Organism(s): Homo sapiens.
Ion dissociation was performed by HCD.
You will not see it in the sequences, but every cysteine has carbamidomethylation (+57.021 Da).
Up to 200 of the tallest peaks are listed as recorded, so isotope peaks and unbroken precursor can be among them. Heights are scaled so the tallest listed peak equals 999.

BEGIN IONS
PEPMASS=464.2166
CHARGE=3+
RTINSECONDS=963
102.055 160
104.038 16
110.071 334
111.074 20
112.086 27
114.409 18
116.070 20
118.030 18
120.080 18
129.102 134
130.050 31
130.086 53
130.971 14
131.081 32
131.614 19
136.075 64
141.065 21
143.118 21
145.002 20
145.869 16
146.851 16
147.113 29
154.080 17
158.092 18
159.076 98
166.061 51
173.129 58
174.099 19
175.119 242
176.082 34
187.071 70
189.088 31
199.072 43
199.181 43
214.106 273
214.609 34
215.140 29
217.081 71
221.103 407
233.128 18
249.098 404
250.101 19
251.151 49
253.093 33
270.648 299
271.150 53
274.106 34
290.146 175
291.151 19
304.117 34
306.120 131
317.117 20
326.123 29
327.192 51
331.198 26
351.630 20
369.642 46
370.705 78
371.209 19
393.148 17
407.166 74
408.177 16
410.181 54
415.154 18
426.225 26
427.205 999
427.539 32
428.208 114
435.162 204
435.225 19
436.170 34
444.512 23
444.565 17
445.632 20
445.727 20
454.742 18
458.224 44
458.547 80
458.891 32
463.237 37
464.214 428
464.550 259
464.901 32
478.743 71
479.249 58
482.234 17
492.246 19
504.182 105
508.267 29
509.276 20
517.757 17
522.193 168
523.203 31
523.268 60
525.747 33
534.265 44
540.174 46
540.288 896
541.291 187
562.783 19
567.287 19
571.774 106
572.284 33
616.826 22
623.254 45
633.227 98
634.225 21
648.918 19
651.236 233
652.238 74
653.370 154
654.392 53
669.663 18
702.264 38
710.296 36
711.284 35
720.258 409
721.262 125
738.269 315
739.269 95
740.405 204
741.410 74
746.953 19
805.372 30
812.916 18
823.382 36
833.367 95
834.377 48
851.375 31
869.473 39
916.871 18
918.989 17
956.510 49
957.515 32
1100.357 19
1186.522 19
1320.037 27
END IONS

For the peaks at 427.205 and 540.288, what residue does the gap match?
Observed difference: 113.083. Matching residue: leucine or isoleucine (L/I). Residue mass: 113.084.

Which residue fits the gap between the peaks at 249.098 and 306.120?
The peaks are 57.022 apart, matching glycine (G) with residue mass 57.021.

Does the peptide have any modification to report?
Yes, list cyclisation to pyroglutamate on the N-terminus.

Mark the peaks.
102.06: Imm-E, 110.07: Imm-H, 111.07: Imm-H+i, 112.09: Imm-R-NH3, 158.09: y1-NH3, 159.08: internal GE-CO, 175.12: y1, 187.07: internal GE, 189.09: internal ES-CO, 199.07: internal ES-H2O, 214.11: y3²⁺, 214.61: y3²⁺+i, 217.08: internal ES, 221.10: a2, 249.10: b2, 250.10: b2+i, 251.15: internal IH, 253.09: internal HD, 270.65: y4²⁺, 271.15: y4²⁺+i, 274.11: internal GES, 290.15: y2, 291.15: y2+i, 304.12: internal SES, 306.12: b3, 317.12: b6-H2O²⁺, 326.12: b6²⁺, 327.19: y5²⁺, 369.64: b7²⁺, 370.71: y6²⁺, 371.21: y6²⁺+i, 407.17: a4, 410.18: y3-NH3, 426.23: y7-H2O²⁺, 427.21: y3, 428.21: y3+i, 435.16: b4, 435.23: y7²⁺, 464.21: parent³⁺, 464.55: parent³⁺+i, 478.74: y8²⁺, 479.25: y8²⁺+i, 504.18: b5-H2O, 522.19: b5, 534.27: y9-H2O²⁺, 540.29: y4, 541.29: y4+i, 571.77: y10²⁺, 633.23: b6-H2O, 651.24: b6, 652.24: b6+i, 653.37: y5, 720.26: b7-H2O, 721.26: b7-H2O+i, 738.27: b7, 739.27: b7+i, 740.41: y6, 741.41: y6+i

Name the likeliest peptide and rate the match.
(pyro)-QHGESESIIHDR (secure)

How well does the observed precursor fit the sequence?
The theoretical m/z is 464.2164, which gives an error of +0.5 ppm.

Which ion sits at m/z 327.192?
The peak at m/z 327.192 is y5²⁺: the last 5 residues (IIHDR), charge 2+.

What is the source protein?
Filaggrin-2 (FLG2, Q5D862), residues 1528 to 1539.

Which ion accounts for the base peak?
m/z 427.205: y3, the last 3 residues (HDR), charge 1+.